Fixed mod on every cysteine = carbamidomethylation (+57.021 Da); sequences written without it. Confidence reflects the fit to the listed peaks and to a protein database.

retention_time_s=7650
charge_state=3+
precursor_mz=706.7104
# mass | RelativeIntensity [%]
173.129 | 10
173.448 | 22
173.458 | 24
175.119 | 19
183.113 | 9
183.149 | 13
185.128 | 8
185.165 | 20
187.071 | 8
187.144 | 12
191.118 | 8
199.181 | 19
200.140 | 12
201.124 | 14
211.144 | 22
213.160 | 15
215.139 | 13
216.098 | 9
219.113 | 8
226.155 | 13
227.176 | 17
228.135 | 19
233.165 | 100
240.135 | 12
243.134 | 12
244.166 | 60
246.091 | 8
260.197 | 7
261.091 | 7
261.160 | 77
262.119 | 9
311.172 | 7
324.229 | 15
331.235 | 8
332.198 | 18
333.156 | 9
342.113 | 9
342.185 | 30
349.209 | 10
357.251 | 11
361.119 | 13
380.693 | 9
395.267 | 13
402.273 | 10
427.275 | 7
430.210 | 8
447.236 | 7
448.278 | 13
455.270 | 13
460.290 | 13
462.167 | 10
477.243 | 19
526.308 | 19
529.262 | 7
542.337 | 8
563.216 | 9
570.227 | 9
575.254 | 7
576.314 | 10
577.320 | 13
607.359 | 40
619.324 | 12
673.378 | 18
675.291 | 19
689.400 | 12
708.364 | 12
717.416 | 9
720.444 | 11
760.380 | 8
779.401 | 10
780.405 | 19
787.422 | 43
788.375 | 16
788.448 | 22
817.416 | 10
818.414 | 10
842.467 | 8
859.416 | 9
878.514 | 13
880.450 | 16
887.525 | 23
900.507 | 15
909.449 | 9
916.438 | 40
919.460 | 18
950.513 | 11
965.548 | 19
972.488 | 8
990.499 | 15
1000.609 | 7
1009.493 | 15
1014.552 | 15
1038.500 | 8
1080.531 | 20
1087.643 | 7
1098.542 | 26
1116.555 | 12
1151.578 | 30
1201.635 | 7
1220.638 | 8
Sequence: MPLIAFNINLATTNMDIPK via the M+1 peak
Certainty: 90%
Molecular formula: C95H157N23O27S2
Theoretical neutral mass: 2116.1061 Da
Neutral mass: 2117.109 Da (M+1 peak)
Assigned peaks:
226.155 y2-H2O
244.166 y2
342.185 b3
357.251 y3
427.275 a4
455.270 b4
526.308 b5
673.378 b6
787.422 b7
818.414 y7
900.507 b8
919.460 y8
972.488 y9-H2O
990.499 y9
1014.552 b9

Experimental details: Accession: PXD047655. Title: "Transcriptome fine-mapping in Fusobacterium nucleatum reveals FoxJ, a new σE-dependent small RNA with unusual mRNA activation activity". Biological source: Fusobacterium nucleatum subsp. nucleatum ATCC 23726. Recorded for this sample: strain: ATCC 23726; material: cells; genome: NZ_CP028109.1. Cleavage enzyme: trypsin. Mass spectrometer Orbitrap Fusion, fragmentation HCD.